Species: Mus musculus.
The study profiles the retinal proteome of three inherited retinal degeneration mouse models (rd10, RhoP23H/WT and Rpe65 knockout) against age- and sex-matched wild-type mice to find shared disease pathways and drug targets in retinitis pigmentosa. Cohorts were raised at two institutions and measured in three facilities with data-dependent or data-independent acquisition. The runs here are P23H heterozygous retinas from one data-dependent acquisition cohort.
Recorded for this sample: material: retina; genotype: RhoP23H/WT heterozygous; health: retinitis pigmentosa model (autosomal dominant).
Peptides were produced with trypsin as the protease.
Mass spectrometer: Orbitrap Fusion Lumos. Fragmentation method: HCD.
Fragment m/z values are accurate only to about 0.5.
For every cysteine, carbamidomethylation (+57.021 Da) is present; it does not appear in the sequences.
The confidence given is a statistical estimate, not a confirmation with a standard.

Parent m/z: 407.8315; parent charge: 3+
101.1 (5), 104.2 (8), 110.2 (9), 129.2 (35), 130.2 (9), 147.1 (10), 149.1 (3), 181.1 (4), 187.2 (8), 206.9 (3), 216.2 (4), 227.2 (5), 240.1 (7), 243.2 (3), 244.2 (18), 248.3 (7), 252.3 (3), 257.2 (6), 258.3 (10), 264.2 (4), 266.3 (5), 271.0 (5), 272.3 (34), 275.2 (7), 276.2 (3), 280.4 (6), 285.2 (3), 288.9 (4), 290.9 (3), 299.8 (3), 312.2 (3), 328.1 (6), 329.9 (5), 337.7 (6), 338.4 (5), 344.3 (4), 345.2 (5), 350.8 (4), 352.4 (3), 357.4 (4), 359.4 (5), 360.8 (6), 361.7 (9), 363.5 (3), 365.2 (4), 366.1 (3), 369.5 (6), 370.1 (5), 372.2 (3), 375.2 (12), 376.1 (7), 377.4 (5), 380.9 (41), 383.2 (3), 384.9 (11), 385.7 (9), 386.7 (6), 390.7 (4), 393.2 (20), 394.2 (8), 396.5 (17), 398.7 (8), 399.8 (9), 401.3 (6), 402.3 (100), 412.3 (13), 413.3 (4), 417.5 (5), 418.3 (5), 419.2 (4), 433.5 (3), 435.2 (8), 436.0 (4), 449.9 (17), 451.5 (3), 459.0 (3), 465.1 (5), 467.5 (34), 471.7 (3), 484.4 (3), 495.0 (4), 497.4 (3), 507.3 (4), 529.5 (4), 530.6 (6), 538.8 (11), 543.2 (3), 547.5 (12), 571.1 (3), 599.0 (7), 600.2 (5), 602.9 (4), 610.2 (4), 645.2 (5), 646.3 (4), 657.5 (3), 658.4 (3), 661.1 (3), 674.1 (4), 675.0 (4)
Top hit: QCM[Oxidation]QDMHQK, probability 55%; or QCMQDM[Oxidation]HQK, probability 45%
Measured neutral mass: 1220.473 Da
Ions assigned (best match): y1 at 147.1; y2 at 275.2; y3 at 412.3; y4 at 543.2; y4++ at 272.3; y7++ at 467.5; y8++ at 547.5; y1-H2O at 129.2; y6-H2O++ at 384.9; b6-H2O++ at 396.5; imm. H at 110.2; y3 isotope at 413.3